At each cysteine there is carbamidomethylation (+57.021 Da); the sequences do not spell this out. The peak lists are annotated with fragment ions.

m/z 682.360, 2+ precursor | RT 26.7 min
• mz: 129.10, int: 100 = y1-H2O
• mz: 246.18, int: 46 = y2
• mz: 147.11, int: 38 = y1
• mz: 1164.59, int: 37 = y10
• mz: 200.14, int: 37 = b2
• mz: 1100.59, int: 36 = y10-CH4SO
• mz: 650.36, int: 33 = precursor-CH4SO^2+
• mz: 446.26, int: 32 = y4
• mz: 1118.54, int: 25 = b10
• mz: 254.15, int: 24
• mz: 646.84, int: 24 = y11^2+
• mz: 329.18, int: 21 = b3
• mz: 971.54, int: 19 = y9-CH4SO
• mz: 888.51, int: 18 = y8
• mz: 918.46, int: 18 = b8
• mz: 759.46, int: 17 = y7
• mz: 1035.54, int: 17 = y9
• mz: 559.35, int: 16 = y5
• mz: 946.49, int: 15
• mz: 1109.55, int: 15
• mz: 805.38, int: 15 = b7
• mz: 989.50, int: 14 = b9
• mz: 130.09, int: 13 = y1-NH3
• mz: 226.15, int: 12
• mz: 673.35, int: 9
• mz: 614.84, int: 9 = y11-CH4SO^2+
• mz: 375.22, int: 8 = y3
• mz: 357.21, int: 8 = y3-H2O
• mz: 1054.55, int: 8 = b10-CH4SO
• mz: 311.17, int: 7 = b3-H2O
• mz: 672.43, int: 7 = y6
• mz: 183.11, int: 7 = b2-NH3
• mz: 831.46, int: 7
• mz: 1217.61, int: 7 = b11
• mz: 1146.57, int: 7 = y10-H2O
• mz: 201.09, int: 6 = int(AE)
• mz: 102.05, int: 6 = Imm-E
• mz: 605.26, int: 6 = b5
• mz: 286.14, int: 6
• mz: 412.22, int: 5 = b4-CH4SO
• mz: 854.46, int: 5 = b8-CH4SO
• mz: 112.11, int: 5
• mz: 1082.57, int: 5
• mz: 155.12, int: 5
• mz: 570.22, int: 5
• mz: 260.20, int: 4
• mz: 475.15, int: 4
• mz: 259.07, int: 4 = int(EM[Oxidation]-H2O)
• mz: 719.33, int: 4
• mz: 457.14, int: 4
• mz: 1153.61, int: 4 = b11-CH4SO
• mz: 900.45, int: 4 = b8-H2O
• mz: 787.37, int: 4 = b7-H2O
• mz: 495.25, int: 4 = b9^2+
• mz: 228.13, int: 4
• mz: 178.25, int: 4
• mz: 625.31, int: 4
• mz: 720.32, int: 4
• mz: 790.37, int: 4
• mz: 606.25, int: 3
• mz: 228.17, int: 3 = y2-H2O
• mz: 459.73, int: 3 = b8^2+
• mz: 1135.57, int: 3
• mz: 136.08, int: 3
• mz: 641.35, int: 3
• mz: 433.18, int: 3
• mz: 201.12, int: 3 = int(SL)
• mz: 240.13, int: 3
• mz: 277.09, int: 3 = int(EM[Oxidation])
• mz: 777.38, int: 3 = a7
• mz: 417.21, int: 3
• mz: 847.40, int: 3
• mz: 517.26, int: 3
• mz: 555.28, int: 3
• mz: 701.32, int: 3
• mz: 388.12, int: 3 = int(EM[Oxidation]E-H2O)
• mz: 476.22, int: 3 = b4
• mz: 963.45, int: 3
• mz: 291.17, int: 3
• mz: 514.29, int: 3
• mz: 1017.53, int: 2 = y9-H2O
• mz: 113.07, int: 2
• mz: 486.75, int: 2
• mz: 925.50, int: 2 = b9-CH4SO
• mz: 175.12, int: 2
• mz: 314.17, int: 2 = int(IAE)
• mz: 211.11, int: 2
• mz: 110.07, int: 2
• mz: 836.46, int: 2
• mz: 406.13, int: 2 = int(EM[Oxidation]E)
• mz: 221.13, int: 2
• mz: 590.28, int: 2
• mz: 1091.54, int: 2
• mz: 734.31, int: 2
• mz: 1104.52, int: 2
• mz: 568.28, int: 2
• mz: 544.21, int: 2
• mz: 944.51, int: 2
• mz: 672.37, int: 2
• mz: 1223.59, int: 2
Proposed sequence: AKEM[Oxidation]ESLIAEVK
Match probability: 99%
Alternatives: none in contention
Elemental formula: C58H102N14O21S
Calculated mass: 1362.7065 Da
Explained intensity: 77%
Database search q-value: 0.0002
Taxon: Prevotella intermedia
Measured neutral mass: 1362.705 Da

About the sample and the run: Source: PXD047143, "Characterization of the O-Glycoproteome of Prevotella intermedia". The sample under study is from Prevotella intermedia ATCC 25611 = DSM 20706. The sample: strain: ATCC 25611. Enzyme: trypsin. Instrument and fragmentation method: Orbitrap Fusion Lumos, HCD.